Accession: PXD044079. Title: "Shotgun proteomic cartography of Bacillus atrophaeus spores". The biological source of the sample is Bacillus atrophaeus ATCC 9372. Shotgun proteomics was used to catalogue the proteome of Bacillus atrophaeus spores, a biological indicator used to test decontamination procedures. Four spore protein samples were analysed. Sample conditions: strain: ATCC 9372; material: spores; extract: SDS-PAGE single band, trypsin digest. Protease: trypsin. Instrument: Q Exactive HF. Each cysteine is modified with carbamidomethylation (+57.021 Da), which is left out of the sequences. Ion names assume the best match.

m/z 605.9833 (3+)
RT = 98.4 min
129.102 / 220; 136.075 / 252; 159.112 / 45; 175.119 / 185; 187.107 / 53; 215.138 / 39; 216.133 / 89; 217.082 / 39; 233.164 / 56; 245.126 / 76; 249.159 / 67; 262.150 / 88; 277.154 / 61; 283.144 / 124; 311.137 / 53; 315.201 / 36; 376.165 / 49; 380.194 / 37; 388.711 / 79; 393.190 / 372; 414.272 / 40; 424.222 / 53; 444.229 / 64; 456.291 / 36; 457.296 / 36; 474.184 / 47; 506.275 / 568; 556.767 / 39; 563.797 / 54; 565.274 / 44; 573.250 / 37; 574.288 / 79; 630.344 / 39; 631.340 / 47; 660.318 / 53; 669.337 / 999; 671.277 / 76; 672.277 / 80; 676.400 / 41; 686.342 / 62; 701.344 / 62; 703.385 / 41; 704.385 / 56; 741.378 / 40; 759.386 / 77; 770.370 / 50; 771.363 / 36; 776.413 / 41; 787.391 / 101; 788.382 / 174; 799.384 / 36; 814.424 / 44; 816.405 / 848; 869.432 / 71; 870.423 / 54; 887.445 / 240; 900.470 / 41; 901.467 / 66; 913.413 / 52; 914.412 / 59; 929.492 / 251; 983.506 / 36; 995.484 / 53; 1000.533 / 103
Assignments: 136.075 imm. Y, 159.112 a2, 175.119 y1, 187.107 b2, 216.133 internal-SK, 217.082 internal-SE, 245.126 y2-NH3, 249.159 internal-YL-CO, 262.150 y2, 277.154 internal-YL, 283.144 internal-FY-CO, 311.137 internal-FY, 315.201 b3, 376.165 y3-NH3, 380.194 b7²⁺, 393.190 y3, 414.272 b4, 424.222 internal-LFY, 444.229 b8²⁺, 474.184 internal-SEEQ, 506.275 y4, 630.344 b6, 669.337 y5, 741.378 b7-H2O, 759.386 b7, 799.384 y6-NH3, 816.405 y6, 869.432 b8-H2O, 870.423 b8-NH3, 887.445 b8, 929.492 y7, 983.506 b9-NH3, 1000.533 b9
Peptide: VSKVSEEQLFYLMSR (confident)
Bond coverage: 12 of 14
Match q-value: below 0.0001
Order taken from the database: V1-S2, S5-E6